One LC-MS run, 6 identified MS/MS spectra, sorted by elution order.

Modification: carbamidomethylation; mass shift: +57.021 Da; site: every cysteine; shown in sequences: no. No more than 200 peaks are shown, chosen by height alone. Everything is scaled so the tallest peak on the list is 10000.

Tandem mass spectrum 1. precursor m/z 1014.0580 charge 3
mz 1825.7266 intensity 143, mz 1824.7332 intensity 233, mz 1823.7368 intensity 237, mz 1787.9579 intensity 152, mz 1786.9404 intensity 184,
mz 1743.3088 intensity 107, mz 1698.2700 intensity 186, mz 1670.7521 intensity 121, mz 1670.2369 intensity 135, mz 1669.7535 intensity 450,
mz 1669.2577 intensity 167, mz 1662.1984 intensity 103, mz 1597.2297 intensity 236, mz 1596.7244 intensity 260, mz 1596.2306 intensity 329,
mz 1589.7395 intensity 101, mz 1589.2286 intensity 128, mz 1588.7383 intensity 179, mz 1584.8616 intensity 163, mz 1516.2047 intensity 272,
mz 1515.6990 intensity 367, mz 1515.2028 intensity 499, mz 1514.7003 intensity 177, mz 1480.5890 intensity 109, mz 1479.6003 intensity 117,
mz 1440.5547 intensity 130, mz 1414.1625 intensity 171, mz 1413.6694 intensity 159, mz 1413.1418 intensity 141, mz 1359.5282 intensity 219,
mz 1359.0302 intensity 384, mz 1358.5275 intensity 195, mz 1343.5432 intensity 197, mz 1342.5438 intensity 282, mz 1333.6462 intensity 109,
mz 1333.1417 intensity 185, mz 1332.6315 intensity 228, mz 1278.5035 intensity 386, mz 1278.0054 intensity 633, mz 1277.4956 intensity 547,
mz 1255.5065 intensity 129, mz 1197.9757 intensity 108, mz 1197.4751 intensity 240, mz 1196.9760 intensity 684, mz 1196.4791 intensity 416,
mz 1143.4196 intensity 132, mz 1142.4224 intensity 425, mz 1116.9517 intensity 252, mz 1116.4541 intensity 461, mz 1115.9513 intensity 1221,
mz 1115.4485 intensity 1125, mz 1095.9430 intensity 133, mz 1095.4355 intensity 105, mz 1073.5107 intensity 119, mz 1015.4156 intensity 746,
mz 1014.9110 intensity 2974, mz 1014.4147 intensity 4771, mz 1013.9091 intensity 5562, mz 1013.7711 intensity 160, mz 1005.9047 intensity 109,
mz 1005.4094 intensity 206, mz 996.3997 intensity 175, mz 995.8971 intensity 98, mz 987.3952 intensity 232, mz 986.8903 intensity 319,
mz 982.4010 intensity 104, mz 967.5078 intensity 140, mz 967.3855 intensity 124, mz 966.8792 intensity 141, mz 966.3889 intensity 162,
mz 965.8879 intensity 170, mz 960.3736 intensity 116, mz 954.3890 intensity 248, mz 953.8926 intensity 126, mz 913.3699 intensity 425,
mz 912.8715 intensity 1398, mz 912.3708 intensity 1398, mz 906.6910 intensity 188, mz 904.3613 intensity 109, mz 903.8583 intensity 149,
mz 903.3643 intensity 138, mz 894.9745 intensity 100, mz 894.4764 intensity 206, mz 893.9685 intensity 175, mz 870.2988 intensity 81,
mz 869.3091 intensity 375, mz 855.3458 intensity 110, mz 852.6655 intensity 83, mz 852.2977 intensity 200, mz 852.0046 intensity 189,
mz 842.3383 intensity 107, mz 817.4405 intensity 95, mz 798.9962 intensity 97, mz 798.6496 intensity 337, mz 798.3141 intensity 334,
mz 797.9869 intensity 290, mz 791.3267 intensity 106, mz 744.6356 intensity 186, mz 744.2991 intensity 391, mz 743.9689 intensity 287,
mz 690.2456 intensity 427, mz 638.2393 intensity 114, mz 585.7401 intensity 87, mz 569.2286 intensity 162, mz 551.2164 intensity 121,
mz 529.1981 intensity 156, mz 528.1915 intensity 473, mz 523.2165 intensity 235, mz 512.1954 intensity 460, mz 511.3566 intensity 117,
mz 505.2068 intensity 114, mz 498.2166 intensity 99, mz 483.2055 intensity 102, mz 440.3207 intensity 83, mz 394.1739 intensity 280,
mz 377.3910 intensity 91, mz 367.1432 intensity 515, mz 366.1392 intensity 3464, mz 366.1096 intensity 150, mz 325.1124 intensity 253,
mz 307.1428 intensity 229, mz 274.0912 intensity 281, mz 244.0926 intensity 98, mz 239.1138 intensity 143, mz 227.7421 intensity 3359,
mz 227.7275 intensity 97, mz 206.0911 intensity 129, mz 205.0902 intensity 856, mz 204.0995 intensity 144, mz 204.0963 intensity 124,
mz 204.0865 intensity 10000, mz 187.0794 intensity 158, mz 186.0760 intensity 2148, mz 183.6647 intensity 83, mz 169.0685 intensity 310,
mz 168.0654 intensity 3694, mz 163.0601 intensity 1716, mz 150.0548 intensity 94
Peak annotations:
- HexNAc, 204.09
- HexNAc-2H2O, 168.07
- HexHexNAc, 366.14
- HexNAc-H2O, 186.08
- Y0²⁺, 912.37
- Y0²⁺ M+1, 912.87
- Y2²⁺ M+1, 1115.95
- Y2²⁺, 1115.45
- HexNAc M+1, 205.09
- Y3²⁺ M+1, 1196.98
- Y4²⁺ M+1, 1278.01
- Y4²⁺, 1277.50
- HexHexNAc M+1, 367.14
- Hex2HexNAc, 528.19
- Y2²⁺ M+2, 1116.45
- Y0²⁺ M+2, 913.37
- y9, 1142.42
- Y3²⁺, 1196.48
- Y2³⁺ M+1, 744.30
- Y4²⁺ M+2, 1278.50
- Y5²⁺ M+1, 1359.03
- y7, 869.31
- Y3³⁺ M+2, 798.65
- Y3³⁺ M+1, 798.31
- HexNAc-2H2O M+1, 169.07
- Y3³⁺, 797.99
- Y2³⁺, 743.97
- y11, 1342.54
- y3, 394.17
- Y2²⁺ M+3, 1116.95
- Y3²⁺ M+2, 1197.48
- Y0, 1823.74
- y4, 523.22
- Y0 M+1, 1824.73
- y2, 307.14
- Y5²⁺ M+2, 1359.53
- y11 M+1, 1343.54
- Y5²⁺, 1358.53
- Y4³⁺, 852.00
- Y2³⁺ M+2, 744.64
- b5, 569.23
- HexNAc-H2O M+1, 187.08
- Hex2HexNAc M+1, 529.20
- int(TH), 239.11
- Y0 M+2, 1825.73
- y9 M+1, 1143.42
- y10, 1255.51
- HexNAc M+2, 206.09
- b5-H2O, 551.22
- y12, 1479.60
- y4-H2O, 505.21
- y5, 638.24
- y14²⁺, 855.35
- Y3²⁺ M+3, 1197.98
- b7, 842.34
- y8, 982.40
Rank 1: NETHSICLACDESCK plus an N-glycan near 1216 Da; its composition is open 0.90

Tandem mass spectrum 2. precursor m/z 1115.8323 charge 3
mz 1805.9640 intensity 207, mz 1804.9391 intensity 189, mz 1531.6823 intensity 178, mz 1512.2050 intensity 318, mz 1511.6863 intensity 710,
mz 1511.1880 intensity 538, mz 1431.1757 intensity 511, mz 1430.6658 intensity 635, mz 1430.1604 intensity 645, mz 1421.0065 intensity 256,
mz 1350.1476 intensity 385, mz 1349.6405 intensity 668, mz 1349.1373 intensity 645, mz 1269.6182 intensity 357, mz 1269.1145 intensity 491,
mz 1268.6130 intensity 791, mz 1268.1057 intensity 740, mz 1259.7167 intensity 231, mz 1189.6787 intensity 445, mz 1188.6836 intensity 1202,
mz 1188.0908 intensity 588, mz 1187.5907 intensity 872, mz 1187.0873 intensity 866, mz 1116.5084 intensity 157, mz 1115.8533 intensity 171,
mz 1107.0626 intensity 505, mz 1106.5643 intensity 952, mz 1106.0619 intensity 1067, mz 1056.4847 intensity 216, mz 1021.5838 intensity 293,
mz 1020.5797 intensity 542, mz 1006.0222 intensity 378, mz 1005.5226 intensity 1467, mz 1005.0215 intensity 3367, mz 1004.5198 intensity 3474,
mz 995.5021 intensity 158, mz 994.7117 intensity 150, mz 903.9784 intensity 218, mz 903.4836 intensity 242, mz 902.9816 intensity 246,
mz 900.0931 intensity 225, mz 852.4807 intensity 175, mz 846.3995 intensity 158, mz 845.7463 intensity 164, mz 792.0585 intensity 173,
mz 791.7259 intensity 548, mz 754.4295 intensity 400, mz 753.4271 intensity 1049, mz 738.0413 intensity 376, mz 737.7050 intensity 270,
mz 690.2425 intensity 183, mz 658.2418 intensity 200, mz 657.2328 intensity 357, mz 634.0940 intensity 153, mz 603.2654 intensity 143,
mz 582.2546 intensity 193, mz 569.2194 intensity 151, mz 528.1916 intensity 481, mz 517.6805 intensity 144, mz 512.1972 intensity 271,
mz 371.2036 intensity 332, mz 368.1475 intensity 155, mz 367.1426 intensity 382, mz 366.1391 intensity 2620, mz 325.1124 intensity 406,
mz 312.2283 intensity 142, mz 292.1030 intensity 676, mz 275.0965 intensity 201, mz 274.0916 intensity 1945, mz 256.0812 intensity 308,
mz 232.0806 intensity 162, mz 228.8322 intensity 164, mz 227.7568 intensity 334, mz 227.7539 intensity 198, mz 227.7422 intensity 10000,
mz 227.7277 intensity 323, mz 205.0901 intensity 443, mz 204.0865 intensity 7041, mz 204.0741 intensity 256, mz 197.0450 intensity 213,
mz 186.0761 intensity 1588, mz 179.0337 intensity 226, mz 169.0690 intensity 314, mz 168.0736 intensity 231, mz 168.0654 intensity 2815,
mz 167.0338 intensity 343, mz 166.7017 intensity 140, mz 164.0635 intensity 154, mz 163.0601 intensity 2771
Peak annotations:
- HexNAc, 204.09
- Y1²⁺, 1004.52
- Y1²⁺ M+1, 1005.02
- HexNAc-2H2O, 168.07
- HexHexNAc, 366.14
- HexNAc-H2O, 186.08
- Y1²⁺ M+2, 1005.52
- y12, 1188.68
- Y2²⁺, 1106.06
- y7, 753.43
- Y2²⁺ M+1, 1106.56
- Y3²⁺ M+1, 1187.59
- Y3²⁺, 1187.09
- Y4²⁺ M+1, 1268.61
- Y4²⁺, 1268.11
- Y5²⁺ M+1, 1349.64
- Y5²⁺, 1349.14
- Y3²⁺ M+2, 1188.09
- Y3³⁺, 791.73
- y10, 1020.58
- Y2²⁺ M+2, 1107.06
- Y4²⁺ M+2, 1269.11
- Hex2HexNAc, 528.19
- y12 M+1, 1189.68
- HexNAc M+1, 205.09
- y7 M+1, 754.43
- Y5²⁺ M+2, 1350.15
- HexHexNAc M+1, 367.14
- Y1²⁺ M+3, 1006.02
- Y2³⁺ M+1, 738.04
- Y4²⁺ M+3, 1269.62
- y3, 371.20
- HexNAc-2H2O M+1, 169.07
- y10 M+1, 1021.58
- Y2³⁺, 737.71
- Y0²⁺, 902.98
- Y0²⁺ M+1, 903.48
- y13, 1259.72
- Y0²⁺ M+2, 903.98
- Y0, 1804.94
- y8, 852.48
- Y3³⁺ M+1, 792.06
- Y4³⁺, 845.75
- HexHexNAc M+2, 368.15
Rank 1: GNLSSSAPAPAVPTALHSK with an N-glycan of about 1541 Da, composition not settled 0.90

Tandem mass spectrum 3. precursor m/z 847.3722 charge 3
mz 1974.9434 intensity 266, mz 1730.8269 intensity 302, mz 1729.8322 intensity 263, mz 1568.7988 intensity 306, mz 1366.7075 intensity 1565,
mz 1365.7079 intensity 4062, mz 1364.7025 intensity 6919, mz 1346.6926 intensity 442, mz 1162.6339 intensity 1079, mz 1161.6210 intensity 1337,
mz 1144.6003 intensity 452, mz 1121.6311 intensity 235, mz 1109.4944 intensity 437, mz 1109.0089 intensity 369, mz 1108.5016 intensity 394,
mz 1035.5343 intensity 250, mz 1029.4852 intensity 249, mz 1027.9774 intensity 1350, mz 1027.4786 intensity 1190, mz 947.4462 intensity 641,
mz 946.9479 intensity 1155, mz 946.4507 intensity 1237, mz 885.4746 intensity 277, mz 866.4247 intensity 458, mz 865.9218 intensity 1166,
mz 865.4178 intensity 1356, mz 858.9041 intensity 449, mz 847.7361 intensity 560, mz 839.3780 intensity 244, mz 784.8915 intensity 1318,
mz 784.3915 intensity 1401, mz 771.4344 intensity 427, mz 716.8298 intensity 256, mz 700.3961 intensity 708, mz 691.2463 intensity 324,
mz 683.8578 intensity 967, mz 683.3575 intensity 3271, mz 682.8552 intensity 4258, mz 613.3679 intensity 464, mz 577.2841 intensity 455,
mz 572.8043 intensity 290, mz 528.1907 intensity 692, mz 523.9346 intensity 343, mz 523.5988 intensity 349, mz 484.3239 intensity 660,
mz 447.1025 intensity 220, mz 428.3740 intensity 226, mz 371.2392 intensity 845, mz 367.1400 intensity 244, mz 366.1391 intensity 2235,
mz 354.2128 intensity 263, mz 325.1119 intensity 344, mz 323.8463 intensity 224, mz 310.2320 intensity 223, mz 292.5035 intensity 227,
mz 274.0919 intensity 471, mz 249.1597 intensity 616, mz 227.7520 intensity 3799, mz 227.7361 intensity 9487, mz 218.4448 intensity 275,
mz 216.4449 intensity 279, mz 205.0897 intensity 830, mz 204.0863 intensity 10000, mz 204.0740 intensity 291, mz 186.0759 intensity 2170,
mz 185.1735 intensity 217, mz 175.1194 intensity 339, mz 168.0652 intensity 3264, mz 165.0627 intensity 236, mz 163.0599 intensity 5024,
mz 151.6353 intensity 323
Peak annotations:
- HexNAc, 204.09
- Y1, 1364.70
- Y1²⁺, 682.86
- Y1 M+1, 1365.71
- Y1²⁺ M+1, 683.36
- HexNAc-2H2O, 168.07
- HexHexNAc, 366.14
- HexNAc-H2O, 186.08
- Y1 M+2, 1366.71
- Y2²⁺, 784.39
- Y3²⁺, 865.42
- Y5²⁺ M+1, 1027.98
- Y0, 1161.62
- Y2²⁺ M+1, 784.89
- Y4²⁺, 946.45
- Y5²⁺, 1027.48
- Y3²⁺ M+1, 865.92
- Y4²⁺ M+1, 946.95
- Y0 M+1, 1162.63
- Y1²⁺ M+2, 683.86
- y3, 371.24
- HexNAc M+1, 205.09
- y6, 700.40
- Hex2HexNAc, 528.19
- y4, 484.32
- Y4²⁺ M+2, 947.45
- a2, 249.16
- y5, 613.37
- Y3²⁺ M+2, 866.42
- Y3³⁺, 577.28
- y7, 771.43
- y1, 175.12
- Y3 M+1, 1730.83
- y8, 885.47
- Y3, 1729.83
- y3-NH3, 354.21
- HexHexNAc M+1, 367.14
Rank 1: IYN[Glycan:HexNAc2Hex6]ASELPVR 0.90

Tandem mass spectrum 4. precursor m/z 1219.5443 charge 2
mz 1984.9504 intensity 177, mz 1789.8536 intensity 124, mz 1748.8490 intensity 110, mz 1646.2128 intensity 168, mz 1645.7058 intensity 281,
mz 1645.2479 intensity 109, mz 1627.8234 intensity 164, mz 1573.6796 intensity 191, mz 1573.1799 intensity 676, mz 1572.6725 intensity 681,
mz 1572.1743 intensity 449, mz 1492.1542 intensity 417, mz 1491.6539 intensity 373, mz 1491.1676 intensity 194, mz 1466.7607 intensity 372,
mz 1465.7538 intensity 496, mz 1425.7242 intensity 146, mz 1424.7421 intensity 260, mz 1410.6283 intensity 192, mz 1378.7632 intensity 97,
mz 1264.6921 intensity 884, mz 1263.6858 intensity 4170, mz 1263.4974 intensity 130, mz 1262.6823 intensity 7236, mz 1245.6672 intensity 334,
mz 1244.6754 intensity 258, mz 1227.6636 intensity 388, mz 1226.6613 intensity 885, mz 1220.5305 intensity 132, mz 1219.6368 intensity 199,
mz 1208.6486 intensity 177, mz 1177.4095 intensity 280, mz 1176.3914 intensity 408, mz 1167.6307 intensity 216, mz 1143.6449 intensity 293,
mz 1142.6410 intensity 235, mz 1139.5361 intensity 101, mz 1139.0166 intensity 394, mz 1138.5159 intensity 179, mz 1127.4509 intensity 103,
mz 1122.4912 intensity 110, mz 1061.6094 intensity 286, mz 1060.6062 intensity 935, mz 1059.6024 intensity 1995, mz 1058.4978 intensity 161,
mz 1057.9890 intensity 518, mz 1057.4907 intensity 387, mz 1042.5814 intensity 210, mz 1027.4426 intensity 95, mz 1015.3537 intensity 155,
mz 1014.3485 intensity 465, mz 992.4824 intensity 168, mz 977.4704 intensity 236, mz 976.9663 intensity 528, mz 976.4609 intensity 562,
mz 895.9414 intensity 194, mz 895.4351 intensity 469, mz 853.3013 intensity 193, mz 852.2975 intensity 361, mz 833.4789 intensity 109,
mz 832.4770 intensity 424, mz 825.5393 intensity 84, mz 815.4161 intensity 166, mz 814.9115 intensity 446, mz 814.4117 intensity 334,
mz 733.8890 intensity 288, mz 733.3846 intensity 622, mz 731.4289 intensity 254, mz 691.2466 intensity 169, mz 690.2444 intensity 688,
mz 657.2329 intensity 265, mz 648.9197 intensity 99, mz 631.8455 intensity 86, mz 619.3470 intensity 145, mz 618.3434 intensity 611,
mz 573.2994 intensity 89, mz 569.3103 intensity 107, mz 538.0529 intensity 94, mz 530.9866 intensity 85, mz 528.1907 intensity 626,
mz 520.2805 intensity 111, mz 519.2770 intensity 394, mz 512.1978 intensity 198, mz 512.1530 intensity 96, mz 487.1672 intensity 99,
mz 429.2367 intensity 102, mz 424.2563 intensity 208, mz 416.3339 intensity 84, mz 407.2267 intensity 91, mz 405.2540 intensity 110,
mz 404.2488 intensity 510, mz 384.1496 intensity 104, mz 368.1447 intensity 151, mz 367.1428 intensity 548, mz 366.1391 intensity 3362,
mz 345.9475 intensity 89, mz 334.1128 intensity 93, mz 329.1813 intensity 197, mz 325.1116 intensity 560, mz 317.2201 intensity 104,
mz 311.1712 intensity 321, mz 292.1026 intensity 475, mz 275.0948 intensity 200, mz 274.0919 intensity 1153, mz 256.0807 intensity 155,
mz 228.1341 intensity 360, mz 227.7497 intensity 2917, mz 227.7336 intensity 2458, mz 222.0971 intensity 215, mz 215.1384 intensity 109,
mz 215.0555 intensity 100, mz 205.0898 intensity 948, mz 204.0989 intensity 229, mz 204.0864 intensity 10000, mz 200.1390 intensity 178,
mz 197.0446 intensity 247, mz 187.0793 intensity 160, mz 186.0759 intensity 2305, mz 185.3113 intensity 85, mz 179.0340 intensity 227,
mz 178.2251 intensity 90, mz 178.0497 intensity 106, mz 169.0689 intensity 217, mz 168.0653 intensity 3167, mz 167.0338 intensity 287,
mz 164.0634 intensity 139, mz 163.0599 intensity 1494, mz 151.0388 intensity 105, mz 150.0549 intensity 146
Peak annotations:
- HexNAc, 204.09
- Y1, 1262.68
- Y1 M+1, 1263.69
- HexHexNAc, 366.14
- HexNAc-2H2O, 168.07
- HexNAc-H2O, 186.08
- Y0, 1059.60
- HexNAc M+1, 205.09
- Y0 M+1, 1060.61
- Y1 M+2, 1264.69
- Hex2HexNAc, 528.19
- Y2²⁺, 733.38
- y6, 618.34
- Y5²⁺, 976.46
- HexHexNAc M+1, 367.14
- Y5²⁺ M+1, 976.97
- y4, 404.25
- Y2, 1465.75
- Y4²⁺, 895.44
- Y3²⁺ M+1, 814.91
- y8, 832.48
- y5, 519.28
- Y2 M+1, 1466.76
- b2, 228.13
- Y3²⁺, 814.41
- b3-H2O, 311.17
- Y2²⁺ M+1, 733.89
- Y0 M+2, 1061.61
- y7, 731.43
- Y5²⁺ M+2, 977.47
- HexNAc-2H2O M+1, 169.07
- b4-H2O, 424.26
- b3, 329.18
- Y4²⁺ M+1, 895.94
- a2, 200.14
- Y3²⁺ M+2, 815.42
- Y3, 1627.82
- HexNAc-H2O M+1, 187.08
- HexHexNAc M+2, 368.14
- y6 M+1, 619.35
- Y4, 1789.85
- y5 M+1, 520.28
- y4 M+1, 405.25
- int(LT), 215.14
- y8 M+1, 833.48
- y3, 317.22
- int(TIVD), 429.24
Rank 1: NLTIVDSGLK carrying about 1378 Da of N-glycan of unsettled composition 0.90

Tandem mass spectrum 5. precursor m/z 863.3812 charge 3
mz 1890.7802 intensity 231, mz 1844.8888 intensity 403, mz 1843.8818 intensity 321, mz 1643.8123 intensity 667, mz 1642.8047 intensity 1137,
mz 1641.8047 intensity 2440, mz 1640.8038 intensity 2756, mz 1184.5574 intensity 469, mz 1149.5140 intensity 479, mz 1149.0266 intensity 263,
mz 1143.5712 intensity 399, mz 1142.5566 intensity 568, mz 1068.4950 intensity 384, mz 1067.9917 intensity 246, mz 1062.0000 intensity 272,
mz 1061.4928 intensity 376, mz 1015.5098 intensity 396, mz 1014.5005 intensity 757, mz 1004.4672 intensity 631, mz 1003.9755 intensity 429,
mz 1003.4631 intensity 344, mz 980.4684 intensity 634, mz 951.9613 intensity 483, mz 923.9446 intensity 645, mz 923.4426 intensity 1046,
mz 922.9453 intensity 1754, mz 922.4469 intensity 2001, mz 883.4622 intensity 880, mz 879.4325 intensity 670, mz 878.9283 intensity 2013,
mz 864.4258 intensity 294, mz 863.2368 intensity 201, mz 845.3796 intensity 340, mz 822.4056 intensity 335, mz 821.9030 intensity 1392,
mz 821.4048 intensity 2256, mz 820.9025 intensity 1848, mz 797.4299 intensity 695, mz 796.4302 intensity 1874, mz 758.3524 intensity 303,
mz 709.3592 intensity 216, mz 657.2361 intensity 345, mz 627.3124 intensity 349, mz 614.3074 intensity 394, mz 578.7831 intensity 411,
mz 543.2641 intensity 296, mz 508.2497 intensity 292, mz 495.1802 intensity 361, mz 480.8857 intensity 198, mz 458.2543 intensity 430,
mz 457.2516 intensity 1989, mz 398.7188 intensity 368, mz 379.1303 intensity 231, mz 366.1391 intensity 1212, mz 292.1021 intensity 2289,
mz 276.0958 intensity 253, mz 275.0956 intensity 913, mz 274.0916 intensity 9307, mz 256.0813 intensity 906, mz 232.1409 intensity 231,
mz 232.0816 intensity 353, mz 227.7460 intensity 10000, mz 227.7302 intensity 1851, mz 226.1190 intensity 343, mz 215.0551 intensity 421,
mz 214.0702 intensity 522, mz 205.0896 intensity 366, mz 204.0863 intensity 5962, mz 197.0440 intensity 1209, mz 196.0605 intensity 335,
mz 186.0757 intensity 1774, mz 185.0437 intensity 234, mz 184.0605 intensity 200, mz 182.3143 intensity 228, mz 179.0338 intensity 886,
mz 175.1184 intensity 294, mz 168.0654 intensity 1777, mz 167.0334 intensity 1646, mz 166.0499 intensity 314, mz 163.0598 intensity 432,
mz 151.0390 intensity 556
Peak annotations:
- NeuAc-H2O, 274.09
- HexNAc, 204.09
- Y0, 1640.80
- Y0 M+1, 1641.80
- NeuAc, 292.10
- Y0²⁺ M+1, 821.40
- Y1²⁺, 922.45
- y4, 457.25
- y7, 796.43
- Y0²⁺, 820.90
- HexNAc-2H2O, 168.07
- HexNAc-H2O, 186.08
- Y1²⁺ M+1, 922.95
- Y0²⁺ M+2, 821.90
- HexHexNAc, 366.14
- Y0 M+2, 1642.80
- Y1²⁺ M+2, 923.44
- NeuAc-H2O M+1, 275.10
- y8, 883.46
- y9, 1014.50
- y7 M+1, 797.43
- Y0 M+3, 1643.81
- Y1²⁺ M+3, 923.94
- y10, 1142.56
- b12, 1184.56
- y4 M+1, 458.25
- Y1 M+1, 1844.89
- y9 M+1, 1015.51
- y7²⁺, 398.72
- HexNAc M+1, 205.09
- b7, 627.31
- HexHexNAcNeuAc, 657.24
- int(PQ), 226.12
- b9, 845.38
- Y0²⁺ M+3, 822.41
- Y1, 1843.88
- b8, 758.35
- y1, 175.12
- NeuAc-H2O M+2, 276.10
- y2, 232.14
Rank 1: ASSGPVQMSPLEPQGR with O-linked sugar of composition HexNAc1Hex1NeuAc2 (+947.323 Da) (unlocalised) 0.90

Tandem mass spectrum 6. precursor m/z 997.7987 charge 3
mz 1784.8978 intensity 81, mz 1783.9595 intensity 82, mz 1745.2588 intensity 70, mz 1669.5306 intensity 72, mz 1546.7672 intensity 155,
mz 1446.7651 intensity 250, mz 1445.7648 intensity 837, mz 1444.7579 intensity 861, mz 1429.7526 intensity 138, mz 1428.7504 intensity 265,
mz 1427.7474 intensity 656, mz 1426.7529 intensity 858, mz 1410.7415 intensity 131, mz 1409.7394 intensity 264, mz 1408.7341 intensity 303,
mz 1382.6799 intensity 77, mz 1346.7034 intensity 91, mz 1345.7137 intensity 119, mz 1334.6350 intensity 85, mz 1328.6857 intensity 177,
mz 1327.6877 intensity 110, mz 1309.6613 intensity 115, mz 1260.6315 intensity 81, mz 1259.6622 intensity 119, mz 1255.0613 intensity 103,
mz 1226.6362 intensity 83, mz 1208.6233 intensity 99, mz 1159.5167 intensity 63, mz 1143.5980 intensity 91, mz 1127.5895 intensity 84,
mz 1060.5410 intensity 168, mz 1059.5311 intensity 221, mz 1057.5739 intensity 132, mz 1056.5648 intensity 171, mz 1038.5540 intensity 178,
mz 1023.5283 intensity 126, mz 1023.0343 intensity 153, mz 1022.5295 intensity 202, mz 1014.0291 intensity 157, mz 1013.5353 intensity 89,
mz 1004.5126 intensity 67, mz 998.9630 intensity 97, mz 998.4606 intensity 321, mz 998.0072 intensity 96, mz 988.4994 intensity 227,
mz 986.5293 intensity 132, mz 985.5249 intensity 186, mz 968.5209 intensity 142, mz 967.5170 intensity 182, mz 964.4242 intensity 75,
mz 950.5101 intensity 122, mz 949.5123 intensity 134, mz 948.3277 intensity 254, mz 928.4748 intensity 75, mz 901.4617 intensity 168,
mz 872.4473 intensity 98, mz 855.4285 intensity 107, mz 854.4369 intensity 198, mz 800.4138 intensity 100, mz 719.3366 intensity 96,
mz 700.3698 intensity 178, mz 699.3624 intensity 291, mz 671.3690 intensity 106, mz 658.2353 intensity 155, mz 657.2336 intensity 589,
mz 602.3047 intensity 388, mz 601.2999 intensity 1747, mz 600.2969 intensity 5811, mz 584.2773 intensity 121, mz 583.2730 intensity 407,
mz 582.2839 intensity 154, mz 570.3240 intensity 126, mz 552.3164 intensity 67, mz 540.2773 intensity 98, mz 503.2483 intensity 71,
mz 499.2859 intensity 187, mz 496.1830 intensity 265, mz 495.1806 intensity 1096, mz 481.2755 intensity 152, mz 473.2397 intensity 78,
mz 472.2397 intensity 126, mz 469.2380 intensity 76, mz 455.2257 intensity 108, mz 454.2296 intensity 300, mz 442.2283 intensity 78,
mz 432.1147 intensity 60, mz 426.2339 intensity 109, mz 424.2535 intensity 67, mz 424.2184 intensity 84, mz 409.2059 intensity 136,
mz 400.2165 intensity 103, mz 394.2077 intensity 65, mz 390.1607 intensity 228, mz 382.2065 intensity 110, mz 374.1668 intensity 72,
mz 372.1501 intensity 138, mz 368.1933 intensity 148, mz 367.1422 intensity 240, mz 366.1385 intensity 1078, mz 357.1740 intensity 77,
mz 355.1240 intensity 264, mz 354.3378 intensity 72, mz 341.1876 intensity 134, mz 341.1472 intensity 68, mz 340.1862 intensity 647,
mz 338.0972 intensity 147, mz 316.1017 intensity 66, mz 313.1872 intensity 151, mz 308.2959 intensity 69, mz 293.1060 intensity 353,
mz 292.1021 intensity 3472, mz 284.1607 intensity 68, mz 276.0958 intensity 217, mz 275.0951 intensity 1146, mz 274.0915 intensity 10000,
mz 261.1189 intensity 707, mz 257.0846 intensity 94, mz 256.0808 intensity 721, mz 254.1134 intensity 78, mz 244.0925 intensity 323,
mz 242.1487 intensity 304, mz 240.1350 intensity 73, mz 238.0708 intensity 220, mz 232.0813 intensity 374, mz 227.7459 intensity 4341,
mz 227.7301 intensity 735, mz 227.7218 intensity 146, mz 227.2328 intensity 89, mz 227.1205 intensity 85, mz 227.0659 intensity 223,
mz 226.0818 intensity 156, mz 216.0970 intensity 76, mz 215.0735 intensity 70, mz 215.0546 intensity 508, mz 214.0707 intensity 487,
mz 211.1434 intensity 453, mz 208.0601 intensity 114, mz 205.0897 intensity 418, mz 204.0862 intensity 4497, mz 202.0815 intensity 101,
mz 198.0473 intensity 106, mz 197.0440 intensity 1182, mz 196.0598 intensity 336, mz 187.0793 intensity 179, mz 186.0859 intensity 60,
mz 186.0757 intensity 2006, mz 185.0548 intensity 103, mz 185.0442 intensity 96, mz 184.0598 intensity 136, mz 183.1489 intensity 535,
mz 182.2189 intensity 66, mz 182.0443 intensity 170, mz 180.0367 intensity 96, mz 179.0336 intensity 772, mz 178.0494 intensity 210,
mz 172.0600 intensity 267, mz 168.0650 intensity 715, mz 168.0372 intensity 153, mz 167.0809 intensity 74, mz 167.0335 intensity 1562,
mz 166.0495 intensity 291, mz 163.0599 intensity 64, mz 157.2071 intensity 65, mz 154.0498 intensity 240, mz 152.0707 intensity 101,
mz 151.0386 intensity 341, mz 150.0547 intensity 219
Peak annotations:
- NeuAc-H2O, 274.09
- y5, 600.30
- HexNAc, 204.09
- NeuAc, 292.10
- HexNAc-H2O, 186.08
- y5 M+1, 601.30
- NeuAc-H2O M+1, 275.10
- HexHexNAc, 366.14
- b15, 1444.76
- b15-H2O, 1426.75
- b15 M+1, 1445.76
- HexNAc-2H2O, 168.07
- y2, 261.12
- b15-H2O M+1, 1427.75
- int(PLE), 340.19
- HexHexNAcNeuAc, 657.23
- int(PL-CO), 183.15
- int(PL), 211.14
- HexNAc M+1, 205.09
- y5-NH3, 583.27
- y5 M+2, 602.30
- NeuAc M+1, 293.11
- y2-NH3, 244.09
- b2, 242.15
- int(PLEN), 454.23
- y6, 699.36
- b15-H2O M+2, 1428.75
- b15 M+2, 1446.77
- HexHexNAc M+1, 367.14
- y3, 390.16
- y9, 988.50
- y10, 1059.53
- NeuAc-H2O M+2, 276.10
- Y0²⁺, 1022.53
- b9-H2O, 854.44
- b5, 499.29
- b10, 985.52
- b10-H2O, 967.52
- HexNAc-H2O M+1, 187.08
- b11-H2O, 1038.55
- y6 M+1, 700.37
- b14-H2O M+1, 1328.69
- b11, 1056.56
- y8, 901.46
- y10 M+1, 1060.54
- HexHexNAcNeuAc M+1, 658.24
- y5-H2O, 582.28
- Y0²⁺ M+1, 1023.03
- b5-H2O, 481.28
- b3, 313.19
- b10-H2O M+1, 968.52
- y3-H2O, 372.15
- b15-H2O M+3, 1429.75
- int(PLE) M+1, 341.19
- b10 M+1, 986.53
- b11 M+1, 1057.57
- b6, 570.32
- Y0²⁺ M+2, 1023.53
- y5-NH3 M+1, 584.28
- b4-H2O, 382.21
- b14-H2O, 1327.69
- b9-NH3, 855.43
- b7, 671.37
- b4, 400.22
- int(NS), 202.08
- y7, 800.41
- int(LEN), 357.17
- int(TN), 216.10
- int(ATNS), 374.17
Rank 1: IQASVATNSIASTTVPLENQ and O-linked sugar of composition HexNAc1Hex1NeuAc2 (+947.323 Da), position not fixed by the fragments 0.90

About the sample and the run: Cleaved with trypsin. The spectra were recorded with HCD fragmentation.